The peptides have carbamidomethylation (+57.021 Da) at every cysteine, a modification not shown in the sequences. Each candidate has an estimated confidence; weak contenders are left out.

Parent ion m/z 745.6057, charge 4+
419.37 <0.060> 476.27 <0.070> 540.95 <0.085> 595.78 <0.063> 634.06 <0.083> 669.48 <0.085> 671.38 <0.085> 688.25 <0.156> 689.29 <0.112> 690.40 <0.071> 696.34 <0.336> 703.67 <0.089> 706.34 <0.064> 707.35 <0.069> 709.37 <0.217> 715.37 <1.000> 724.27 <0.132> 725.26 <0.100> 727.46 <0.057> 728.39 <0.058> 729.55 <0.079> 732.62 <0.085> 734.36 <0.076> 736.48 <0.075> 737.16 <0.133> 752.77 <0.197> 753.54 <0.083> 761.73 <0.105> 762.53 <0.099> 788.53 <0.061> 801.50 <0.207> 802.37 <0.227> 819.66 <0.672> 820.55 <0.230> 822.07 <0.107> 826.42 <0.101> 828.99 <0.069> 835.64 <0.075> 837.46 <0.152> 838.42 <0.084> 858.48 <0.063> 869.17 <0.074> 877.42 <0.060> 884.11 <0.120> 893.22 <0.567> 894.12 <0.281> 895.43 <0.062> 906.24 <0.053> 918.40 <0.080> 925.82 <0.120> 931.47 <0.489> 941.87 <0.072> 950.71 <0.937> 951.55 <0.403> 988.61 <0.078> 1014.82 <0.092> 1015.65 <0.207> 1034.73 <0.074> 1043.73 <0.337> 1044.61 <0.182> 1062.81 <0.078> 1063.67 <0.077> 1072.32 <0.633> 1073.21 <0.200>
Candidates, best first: {"STN(+0.98)GDTFLGGEDFDNALVTFLANEFKR": "90%"}
Modified residues: deamidation on N3 | Chemical formula: C132H195N33O46 | Calculated monoisotopic mass: 2978.3934 Da | Intensity explained: 52% | Bonds covered: 10 of 26 | Observed mass: 2978.394 Da | Residues whose order the peaks leave open: S1-T2, N3-D5, T6-F7, G10-E11, N15-A16, L17-R27
Annotation:
419.37 <0.060> [?] 476.27 <0.070> [b5] 540.95 <0.085> [?] 595.78 <0.063> [?] 634.06 <0.083> [?] 669.48 <0.085> [y11++] 671.38 <0.085> [?] 688.25 <0.156> [?] 689.29 <0.112> [?] 690.40 <0.071> [?] 696.34 <0.336> [y18+++] 703.67 <0.089> [?] 706.34 <0.064> [b7-H2O] 707.35 <0.069> [b7-NH3] 709.37 <0.217> [?] 715.37 <1.000> [y19+++] 724.27 <0.132> [b7] 725.26 <0.100> [?] 727.46 <0.057> [?] 728.39 <0.058> [?] 729.55 <0.079> [b14++] 732.62 <0.085> [?] 734.36 <0.076> [?] 736.48 <0.075> [?] 737.16 <0.133> [?] 752.77 <0.197> [?] 753.54 <0.083> [?] 761.73 <0.105> [?] 762.53 <0.099> [?] 788.53 <0.061> [?] 801.50 <0.207> [?] 802.37 <0.227> [?] 819.66 <0.672> [y14++] 820.55 <0.230> [?] 822.07 <0.107> [b16++] 826.42 <0.101> [?] 828.99 <0.069> [?] 835.64 <0.075> [?] 837.46 <0.152> [b8] 838.42 <0.084> [b8 M+1] 858.48 <0.063> [?] 869.17 <0.074> [?] 877.42 <0.060> [?] 884.11 <0.120> [?] 893.22 <0.567> [y15++] 894.12 <0.281> [?] 895.43 <0.062> [?] 906.24 <0.053> [?] 918.40 <0.080> [?] 925.82 <0.120> [?] 931.47 <0.489> [y25+++] 941.87 <0.072> [?] 950.71 <0.937> [y16++] 951.55 <0.403> [?] 988.61 <0.078> [?] 1014.82 <0.092> [?] 1015.65 <0.207> [?] 1034.73 <0.074> [?] 1043.73 <0.337> [y18++] 1044.61 <0.182> [?] 1062.81 <0.078> [?] 1063.67 <0.077> [?] 1072.32 <0.633> [y19++] 1073.21 <0.200> [?]

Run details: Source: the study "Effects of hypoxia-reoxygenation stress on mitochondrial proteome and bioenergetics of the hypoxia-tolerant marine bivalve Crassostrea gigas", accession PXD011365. The sample comes from Magallana gigas. Sample details: material: gill mitochondria; extract: phosphoprotein-enriched mitochondrial proteins. Protease for the digest: trypsin. The fragment scans are low resolution (about ±0.5 m/z).